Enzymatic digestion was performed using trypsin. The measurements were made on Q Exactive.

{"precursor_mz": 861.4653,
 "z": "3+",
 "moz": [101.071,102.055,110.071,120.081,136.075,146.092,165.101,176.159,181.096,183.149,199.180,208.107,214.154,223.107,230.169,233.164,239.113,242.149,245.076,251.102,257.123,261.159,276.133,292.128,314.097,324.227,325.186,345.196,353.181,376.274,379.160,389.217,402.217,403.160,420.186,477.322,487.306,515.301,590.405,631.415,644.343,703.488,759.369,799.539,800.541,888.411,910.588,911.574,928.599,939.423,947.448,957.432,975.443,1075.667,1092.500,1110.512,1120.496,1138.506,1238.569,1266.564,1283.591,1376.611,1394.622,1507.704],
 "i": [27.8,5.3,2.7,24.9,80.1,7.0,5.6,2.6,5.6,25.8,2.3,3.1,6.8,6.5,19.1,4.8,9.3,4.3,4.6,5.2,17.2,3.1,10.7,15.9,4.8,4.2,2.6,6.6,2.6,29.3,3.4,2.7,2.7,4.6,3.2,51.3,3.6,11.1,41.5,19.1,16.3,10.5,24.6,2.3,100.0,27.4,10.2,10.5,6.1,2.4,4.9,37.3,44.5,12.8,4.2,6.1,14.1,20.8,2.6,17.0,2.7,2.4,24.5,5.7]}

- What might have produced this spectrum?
  [TMT6plex]-DGIEDESYQQIFQPIITK[TMT6plex] (very strong)

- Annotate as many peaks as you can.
    800.541 y5
  136.075 Imm-Y
  477.322 y2
  975.443 b7
  590.405 y3
  957.432 b7-H2O
  376.274 y1
  101.071 Imm-Q
  888.411 b6
  120.081 Imm-F
  759.369 b5
  1394.622 b10
  1138.506 b8
  230.169 intact tag
  257.123 int(QQ)
  1266.564 b9
  644.343 b4
  292.128 int(YQ)
  1120.496 b8-H2O
  1075.667 y7
  515.301 b3
  276.133 int(FQ)
  911.574 y6-NH3
  703.488 y4
  910.588 y6-H2O
  214.154 int(QI-CO)
  345.196 b1
  223.107 int(SY-CO)
  928.599 y6
  1110.512 a8
  1507.704 b11
  102.055 Imm-E
  251.102 int(SY)
  947.448 a7
  233.164 int(IF-CO)
  245.076 int(ED)
  242.149 int(QI)
  324.227 int(PII)
  487.306 a3
  379.160 int(SYQ)
  420.186 int(YQQ)
  261.159 int(IF)
  389.217 int(QIF)
  402.217 b2
  1238.569 a9
  1376.611 b10-H2O

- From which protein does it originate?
  histone deacetylase (NEMVEDRAFT_v1g79092, A7RFA3), residues 231 to 248.